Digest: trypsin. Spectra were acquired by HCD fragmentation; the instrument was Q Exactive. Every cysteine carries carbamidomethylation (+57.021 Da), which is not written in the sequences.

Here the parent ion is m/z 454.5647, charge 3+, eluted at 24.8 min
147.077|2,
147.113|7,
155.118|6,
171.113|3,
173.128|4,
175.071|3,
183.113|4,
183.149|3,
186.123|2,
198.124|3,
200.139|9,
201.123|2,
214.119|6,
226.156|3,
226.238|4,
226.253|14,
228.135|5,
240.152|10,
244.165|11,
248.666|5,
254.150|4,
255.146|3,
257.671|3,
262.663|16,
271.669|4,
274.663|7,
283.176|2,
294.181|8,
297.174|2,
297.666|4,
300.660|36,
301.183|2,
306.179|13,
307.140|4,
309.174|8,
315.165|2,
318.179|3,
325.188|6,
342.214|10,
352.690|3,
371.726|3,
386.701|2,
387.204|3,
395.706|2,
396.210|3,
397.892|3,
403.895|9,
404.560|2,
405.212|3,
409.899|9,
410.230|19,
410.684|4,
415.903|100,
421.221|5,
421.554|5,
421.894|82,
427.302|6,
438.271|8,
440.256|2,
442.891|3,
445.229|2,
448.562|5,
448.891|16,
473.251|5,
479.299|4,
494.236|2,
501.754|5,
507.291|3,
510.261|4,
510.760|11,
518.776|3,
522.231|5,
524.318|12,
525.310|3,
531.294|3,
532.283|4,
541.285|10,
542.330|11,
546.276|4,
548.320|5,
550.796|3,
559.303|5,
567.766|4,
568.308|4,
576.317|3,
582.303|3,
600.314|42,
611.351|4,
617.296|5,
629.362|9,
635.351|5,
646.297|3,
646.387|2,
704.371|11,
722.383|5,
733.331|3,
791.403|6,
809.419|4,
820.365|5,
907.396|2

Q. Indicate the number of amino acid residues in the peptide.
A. Residue count: 12.

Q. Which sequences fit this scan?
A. KVNLSSSS[Phospho]GKFK
Conf.: confident

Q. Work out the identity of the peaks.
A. 147.113 [y1] | 240.152 [y4^2] | 262.663 [b5-18^2] | 271.669 [b5^2] | 274.663 [y5-98^2] | 294.181 [y2] | 306.179 [b6-18^2] | 315.165 [internal NLS] | 318.179 [y6-98^2] | 325.188 [b3-17] | 342.214 [b3] | 405.212 [y8-98^2] | 410.684 [y7^2] | 438.271 [b4-17] | 448.562 [p-18^3] | 448.891 [p-17^3] | 479.299 [y4] | 518.776 [y10-98^2] | 524.318 [b5-18] | 542.330 [b5] | 548.320 [y5-98] | 559.303 [b11-98^2] | 567.766 [y10^2] | 568.308 [y11-98^2] | 611.351 [b6-18] | 617.296 [y11^2] | 629.362 [b6] | 635.351 [y6-98] | 646.297 [y5] | 722.383 [y7-98] | 733.331 [y6] | 809.419 [y8-98] | 820.365 [y7] | 907.396 [y8]

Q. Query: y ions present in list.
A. y1, y2, y4, y5, y6, y7, y8, y10 and y11.